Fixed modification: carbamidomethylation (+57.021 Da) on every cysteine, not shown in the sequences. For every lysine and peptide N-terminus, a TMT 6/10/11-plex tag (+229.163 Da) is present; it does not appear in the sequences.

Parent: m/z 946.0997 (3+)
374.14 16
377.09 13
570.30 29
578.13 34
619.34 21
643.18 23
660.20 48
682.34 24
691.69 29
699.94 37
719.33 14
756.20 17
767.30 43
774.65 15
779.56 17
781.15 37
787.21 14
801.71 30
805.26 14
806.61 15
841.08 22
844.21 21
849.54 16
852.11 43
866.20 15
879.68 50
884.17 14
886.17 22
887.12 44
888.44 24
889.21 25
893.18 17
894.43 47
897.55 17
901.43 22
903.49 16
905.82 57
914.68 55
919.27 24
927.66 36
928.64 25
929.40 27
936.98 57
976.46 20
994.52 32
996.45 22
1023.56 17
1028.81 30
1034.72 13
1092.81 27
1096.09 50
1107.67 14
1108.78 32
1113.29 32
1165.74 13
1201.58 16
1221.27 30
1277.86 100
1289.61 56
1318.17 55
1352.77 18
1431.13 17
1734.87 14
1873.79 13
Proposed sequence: SYSSICTTSSDEPDLDPVQELTY
Confidence: 60%
Assigned peaks:
b(21)++ 1277.86
b(15)++ 936.98
y(11) 1289.61
b(5) 767.30
b(6) 927.66
b(16)++ 994.52
b(7) 1028.81
b(20)++ 1221.27
b(18)++ 1092.81
b(6) isotope 928.64
y(7) 849.54
b(12)++ 774.65

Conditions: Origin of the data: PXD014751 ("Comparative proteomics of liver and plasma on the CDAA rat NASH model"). Taxonomy: Rattus norvegicus. Liver homogenised, or plasma depleted of six abundant proteins; SDS denaturation, TCEP/iodoacetamide, acetone precipitation, trypsin/LysC digest, TMT labelling, high-pH reversed-phase fractionation into 8 fractions; nanoLC C18 75 cm, Orbitrap Fusion Lumos SPS-MS3. The enzyme used for digestion was trypsin. Instrument and fragmentation method: Orbitrap Fusion Lumos, CID. Fragment tolerance: 0.5 m/z.